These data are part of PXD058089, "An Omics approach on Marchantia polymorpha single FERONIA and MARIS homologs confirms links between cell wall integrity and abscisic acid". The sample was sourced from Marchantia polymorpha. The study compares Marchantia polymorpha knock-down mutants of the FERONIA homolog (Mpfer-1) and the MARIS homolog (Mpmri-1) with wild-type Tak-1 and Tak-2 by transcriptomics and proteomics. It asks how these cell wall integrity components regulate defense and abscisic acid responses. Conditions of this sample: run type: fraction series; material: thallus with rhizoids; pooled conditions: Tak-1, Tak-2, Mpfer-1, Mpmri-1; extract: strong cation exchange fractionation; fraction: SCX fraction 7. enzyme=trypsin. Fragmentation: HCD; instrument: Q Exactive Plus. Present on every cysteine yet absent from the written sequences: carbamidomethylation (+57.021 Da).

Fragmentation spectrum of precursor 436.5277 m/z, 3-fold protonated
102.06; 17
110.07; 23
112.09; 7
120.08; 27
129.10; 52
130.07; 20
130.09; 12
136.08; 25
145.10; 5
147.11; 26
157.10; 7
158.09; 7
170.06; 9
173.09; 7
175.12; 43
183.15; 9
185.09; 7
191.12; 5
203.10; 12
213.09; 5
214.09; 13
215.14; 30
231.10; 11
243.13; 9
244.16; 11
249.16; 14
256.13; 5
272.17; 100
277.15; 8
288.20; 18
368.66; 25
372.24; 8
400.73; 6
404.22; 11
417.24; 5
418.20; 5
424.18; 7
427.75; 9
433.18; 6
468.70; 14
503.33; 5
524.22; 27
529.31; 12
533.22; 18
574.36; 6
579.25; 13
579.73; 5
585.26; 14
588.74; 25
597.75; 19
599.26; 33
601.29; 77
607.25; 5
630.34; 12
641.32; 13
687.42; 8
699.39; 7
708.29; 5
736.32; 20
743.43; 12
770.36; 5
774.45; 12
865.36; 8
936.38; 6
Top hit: LEEAEHYCTR, 99%
Elemental formula: C54H82N16O20S
Calculated mass: 1306.5612 Da
Bond coverage: 7 of 9
Source protein: Cdc23 domain-containing protein (AXG93_1433s1070, A0A176W8Z3)
Residues: 519-528
Measured neutral mass: 1306.561 Da
Peak labels: 175.12 is y1, 599.26 is y4, 736.32 is y5, 368.66 is y5++, 865.36 is y6, 433.18 is y6++, 936.38 is y7, 468.70 is y7++, 533.22 is y8++, 597.75 is y9++, 243.13 is b2, 158.09 is y1-NH3, 424.18 is y6-H2O++, 524.22 is y8-H2O++, 588.74 is y9-H2O++, 215.14 is a2, 102.06 is imm(E), 110.07 is imm(H), 112.09 is imm(R-NH3), 136.08 is imm(Y)